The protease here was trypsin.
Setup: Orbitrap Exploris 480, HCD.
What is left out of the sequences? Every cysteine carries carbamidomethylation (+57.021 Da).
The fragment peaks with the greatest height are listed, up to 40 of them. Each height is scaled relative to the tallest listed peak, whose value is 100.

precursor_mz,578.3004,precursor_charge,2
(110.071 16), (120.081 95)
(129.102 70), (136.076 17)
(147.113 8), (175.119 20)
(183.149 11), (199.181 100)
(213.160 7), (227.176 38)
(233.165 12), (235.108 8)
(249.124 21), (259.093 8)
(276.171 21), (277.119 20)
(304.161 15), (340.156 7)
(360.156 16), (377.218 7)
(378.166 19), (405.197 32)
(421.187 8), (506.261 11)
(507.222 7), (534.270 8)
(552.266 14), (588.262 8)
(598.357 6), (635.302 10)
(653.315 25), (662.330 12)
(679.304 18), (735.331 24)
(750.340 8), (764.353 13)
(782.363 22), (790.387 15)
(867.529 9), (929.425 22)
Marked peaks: 199.18 a2; 120.08 immonium F; 227.18 b2; 405.20 y3; 653.32 y5; 782.36 y6; 929.43 y7; 276.17 int(FK); 249.12 int(TF); 277.12 int(FE); 378.17 int(FET); 360.16 int(FET-H2O); 552.27 y4; 764.35 y6-H2O; 506.26 int(ETFK); 635.30 y5-H2O; 259.09 y2-H2O; 377.22 int(TFK)
Sequence: LLFETFKEE - 99%
Formula: C55H82N10O17; Calculated mass: 1154.5859 Da; Explained intensity: 61%; Backbone bonds with an ion: 5 of 8; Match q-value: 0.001; Measured neutral mass: 1154.586 Da; Termini: one end was not made by the enzyme; Order not shown by the fragments: K7-E9